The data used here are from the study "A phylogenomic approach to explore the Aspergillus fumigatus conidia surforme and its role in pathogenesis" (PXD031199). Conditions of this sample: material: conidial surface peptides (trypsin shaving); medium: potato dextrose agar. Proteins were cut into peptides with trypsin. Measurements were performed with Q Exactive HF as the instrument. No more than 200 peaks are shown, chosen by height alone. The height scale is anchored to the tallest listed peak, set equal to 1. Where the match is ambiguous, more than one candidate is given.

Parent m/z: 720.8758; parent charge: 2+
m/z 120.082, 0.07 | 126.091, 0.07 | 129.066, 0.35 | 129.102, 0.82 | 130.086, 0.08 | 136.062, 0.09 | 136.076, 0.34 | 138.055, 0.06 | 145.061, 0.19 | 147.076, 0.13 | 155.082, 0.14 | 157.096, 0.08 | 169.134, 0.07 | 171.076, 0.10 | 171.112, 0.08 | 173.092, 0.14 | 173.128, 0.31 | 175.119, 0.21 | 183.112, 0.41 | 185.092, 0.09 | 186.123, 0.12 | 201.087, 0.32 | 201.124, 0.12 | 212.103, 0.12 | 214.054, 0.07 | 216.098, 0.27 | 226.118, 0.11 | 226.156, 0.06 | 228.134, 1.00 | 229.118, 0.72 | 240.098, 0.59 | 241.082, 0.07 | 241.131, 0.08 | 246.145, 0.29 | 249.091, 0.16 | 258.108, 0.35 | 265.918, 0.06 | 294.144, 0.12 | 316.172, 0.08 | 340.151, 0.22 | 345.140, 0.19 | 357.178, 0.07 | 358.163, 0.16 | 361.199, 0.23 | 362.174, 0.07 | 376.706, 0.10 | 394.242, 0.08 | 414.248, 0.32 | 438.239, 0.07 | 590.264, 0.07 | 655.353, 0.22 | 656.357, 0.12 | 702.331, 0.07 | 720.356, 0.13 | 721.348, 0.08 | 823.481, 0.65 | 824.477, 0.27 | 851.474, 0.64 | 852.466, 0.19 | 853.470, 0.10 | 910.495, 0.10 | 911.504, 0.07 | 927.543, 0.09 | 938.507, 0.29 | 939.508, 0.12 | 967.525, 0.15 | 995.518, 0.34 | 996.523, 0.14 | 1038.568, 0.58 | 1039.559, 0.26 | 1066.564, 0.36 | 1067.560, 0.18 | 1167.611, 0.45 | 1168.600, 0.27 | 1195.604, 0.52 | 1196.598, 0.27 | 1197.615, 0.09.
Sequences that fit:
  GVTRPSGPVSGAEQV (0.99)
Modified residues: none; Formula: C60H101N19O22; Error: +0.1 ppm; Explained intensity: 60%; Cleavages seen: 9 of 14; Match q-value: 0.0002; Source protein: Aquaporin-1 (ALT_4944, A0AAN5YFG3); Precursor neutral mass: 1439.737 Da; Residues whose order the peaks leave open: G1-V2, T3-R4, P5-G7, Q14-V15
Explained peaks: 228.134 (y2-H2O), 129.102 (a2), 229.118 (y2-NH3), 823.481 (a9), 851.474 (b9), 240.098 (GAE-H2O internal), 1038.568 (a12), 1195.604 (b13), 1167.611 (a13), 1066.564 (b12), 258.108 (GAE internal), 995.518 (b11), 414.248 (b4), 938.507 (b10), 246.145 (y2), 824.477 (a9 13C), 216.098 (SGA internal), 1196.598 (b13 13C), 655.353 (b7), 345.140 (SGAE internal), 1067.560 (b12 13C), 358.163 (y3-NH3), 996.523 (b11 13C), 656.357 (b7 13C), 939.508 (b10 13C), 376.706 (b8^2+), 157.096 (b2), 357.178 (y3-H2O)